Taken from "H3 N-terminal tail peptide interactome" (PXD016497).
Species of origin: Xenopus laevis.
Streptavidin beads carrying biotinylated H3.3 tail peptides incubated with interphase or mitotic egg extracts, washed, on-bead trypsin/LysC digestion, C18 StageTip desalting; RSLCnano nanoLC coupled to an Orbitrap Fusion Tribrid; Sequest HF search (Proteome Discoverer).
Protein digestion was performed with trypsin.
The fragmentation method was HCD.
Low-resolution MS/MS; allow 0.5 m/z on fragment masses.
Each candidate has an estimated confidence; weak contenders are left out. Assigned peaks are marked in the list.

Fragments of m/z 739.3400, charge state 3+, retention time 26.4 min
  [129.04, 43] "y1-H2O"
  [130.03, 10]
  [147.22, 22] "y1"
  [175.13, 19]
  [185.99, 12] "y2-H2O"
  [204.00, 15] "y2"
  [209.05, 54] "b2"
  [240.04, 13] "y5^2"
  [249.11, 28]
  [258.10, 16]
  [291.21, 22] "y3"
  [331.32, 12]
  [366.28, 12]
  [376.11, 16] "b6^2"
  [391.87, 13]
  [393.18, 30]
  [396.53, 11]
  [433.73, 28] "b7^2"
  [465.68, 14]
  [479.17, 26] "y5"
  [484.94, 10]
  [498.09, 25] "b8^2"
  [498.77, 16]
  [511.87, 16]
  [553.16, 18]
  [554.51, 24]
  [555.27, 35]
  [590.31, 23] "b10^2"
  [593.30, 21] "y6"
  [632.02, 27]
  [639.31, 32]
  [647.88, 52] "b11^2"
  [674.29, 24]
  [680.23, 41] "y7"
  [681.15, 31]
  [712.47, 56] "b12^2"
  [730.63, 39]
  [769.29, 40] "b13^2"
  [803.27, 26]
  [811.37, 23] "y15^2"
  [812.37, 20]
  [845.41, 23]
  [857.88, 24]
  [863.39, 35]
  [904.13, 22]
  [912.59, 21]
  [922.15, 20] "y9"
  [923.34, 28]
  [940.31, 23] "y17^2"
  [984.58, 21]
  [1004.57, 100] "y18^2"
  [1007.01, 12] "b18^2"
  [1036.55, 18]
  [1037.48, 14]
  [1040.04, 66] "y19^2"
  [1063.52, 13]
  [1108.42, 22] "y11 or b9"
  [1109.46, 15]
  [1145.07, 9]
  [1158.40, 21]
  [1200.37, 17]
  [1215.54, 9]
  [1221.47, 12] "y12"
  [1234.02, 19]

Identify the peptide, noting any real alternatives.
HAEQERDELADEISNSTSGK
How sure: 99%

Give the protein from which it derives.
Myosin, heavy chain 10, Non-muscle S homeolog isoform X1 (myh10.S, A0A1L8EN71), residues 1721 to 1740 (shared; other genes: 3).

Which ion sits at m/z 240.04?
The peak at m/z 240.04 is assigned to y5^2, which represents the last 5 residues (STSGK), charge 2+.

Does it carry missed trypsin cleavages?
1, after R6.